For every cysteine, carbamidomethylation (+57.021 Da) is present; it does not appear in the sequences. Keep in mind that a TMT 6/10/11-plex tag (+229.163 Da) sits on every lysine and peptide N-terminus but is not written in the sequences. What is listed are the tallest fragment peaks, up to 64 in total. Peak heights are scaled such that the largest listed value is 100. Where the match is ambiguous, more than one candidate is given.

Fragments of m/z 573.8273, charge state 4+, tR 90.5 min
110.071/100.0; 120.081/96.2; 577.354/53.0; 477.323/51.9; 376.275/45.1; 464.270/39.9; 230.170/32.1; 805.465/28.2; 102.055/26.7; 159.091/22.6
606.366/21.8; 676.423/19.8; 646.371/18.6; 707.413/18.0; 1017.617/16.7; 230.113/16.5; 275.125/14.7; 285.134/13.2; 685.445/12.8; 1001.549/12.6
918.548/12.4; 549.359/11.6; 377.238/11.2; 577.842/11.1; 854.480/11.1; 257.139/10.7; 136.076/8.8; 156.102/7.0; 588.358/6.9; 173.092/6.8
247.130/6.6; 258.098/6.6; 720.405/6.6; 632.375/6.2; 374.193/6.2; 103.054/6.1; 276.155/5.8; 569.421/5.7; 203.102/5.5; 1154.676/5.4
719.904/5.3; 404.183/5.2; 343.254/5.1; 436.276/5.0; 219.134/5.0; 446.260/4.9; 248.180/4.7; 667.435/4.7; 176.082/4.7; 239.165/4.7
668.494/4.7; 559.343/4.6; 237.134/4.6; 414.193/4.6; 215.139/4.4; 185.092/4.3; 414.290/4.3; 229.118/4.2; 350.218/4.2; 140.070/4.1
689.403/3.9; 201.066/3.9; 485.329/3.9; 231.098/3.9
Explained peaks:
* 376.28 = y1
* 477.32 = y2
* 239.17 = y2 2+
* 606.37 = y3
* 707.41 = y4
* 854.48 = y5
* 1001.55 = y6
* 377.24 = b1
* 464.27 = b2
* 577.35 = b3
* 676.42 = b4
* 805.47 = b5
* 918.55 = b6
* 1017.62 = b7
* 1154.68 = b8
* 577.84 = b8 2+
* 646.37 = b9 2+
* 719.90 = b10 2+
* 588.36 = y3-H2O
* 689.40 = y4-H2O
* 446.26 = b2-H2O
* 559.34 = b3-H2O
* 436.28 = a2
* 549.36 = a3
* 203.10 = internal TE-CO
* 229.12 = internal VE
* 231.10 = internal TE
* 237.13 = internal VH
* 247.13 = internal HH-CO
* 257.14 = internal HF-CO
* 275.13 = internal HH
* 285.13 = internal HF
* 350.22 = internal LVH
* 374.19 = internal VHH
* 102.06 = immonium E
* 110.07 = immonium H
* 120.08 = immonium F
* 230.17 = intact tag
* 720.41 = b10 2+ isotope
Hits:
  FSLVELVHHFFTETK (confidence 0.99)
Modifications: only the fixed ones
Theoretical neutral mass: 2291.2720 Da
Mass error: +3.5 ppm
Explained intensity: 82%
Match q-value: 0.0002
Measured neutral mass: 2291.280 Da
Residues the ladder does not order: none

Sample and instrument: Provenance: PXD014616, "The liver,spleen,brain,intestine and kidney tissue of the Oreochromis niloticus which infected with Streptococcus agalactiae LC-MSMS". Taxon: Oreochromis niloticus niloticus. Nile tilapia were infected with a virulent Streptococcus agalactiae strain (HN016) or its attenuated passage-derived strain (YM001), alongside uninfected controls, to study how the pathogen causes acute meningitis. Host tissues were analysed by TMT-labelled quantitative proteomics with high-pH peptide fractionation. Sample details: fraction: 10. The peptides come from proteins digested with trypsin. Acquisition: HCD on Q Exactive.